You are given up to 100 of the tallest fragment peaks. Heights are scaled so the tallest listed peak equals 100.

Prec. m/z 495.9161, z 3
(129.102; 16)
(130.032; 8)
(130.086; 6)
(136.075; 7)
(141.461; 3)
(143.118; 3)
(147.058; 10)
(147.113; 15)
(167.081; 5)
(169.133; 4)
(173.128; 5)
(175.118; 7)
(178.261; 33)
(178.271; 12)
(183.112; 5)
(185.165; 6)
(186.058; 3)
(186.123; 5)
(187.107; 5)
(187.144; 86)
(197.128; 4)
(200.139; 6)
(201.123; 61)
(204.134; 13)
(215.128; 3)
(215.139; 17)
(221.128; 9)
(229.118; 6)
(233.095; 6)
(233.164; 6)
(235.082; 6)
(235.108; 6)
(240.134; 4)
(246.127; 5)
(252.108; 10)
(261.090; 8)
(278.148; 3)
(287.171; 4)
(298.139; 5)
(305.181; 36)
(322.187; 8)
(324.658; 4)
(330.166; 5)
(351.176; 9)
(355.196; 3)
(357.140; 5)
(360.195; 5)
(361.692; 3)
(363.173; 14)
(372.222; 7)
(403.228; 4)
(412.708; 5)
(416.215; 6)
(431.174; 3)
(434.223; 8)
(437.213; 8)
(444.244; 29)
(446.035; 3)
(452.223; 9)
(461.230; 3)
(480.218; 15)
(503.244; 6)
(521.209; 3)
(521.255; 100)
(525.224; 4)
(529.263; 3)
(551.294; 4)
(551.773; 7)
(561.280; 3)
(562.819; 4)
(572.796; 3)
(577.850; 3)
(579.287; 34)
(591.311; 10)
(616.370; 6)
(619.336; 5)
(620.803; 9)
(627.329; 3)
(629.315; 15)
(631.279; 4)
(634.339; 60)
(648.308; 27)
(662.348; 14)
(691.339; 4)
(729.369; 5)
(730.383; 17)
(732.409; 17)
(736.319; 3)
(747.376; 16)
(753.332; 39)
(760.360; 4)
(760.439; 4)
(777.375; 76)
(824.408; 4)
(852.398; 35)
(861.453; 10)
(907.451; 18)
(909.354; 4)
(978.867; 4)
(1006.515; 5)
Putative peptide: DLNHVC[+71.0371]VISETGK
Posterior probability: 90%
Calculated mass: 1484.7293 Da; Bonds covered: 10 of 12; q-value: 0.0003; Residues whose order the peaks leave open: D1-L2, N3-H4
Matched peaks:
- y5, 521.26
- a2, 201.12
- y6, 634.34
- b6, 753.33
- y3, 305.18
- b7, 852.40
- b5, 579.29
- y8, 907.45
- y1-H2O, 129.10
- b4, 480.22
- y1, 147.11
- y11^2, 629.32
- y2, 204.13
- NH internal, 252.11
- y11-NH3^2, 620.80
- NHV internal, 351.18
- a4, 452.22
- y4, 434.22
- b2, 229.12
- y1-NH3, 130.09
- y4-H2O, 416.22
- y5-H2O, 503.24
- y9, 1006.52
- ISE internal, 330.17
- y2-H2O, 186.12
- y2-NH3, 187.11
- a7, 824.41
- NHVC[+71.0371] internal, 525.22
- a5, 551.29
- y3-H2O, 287.17
- b5-H2O, 561.28

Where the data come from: Digest: trypsin. Instrument and fragmentation method: Orbitrap Fusion Lumos, HCD.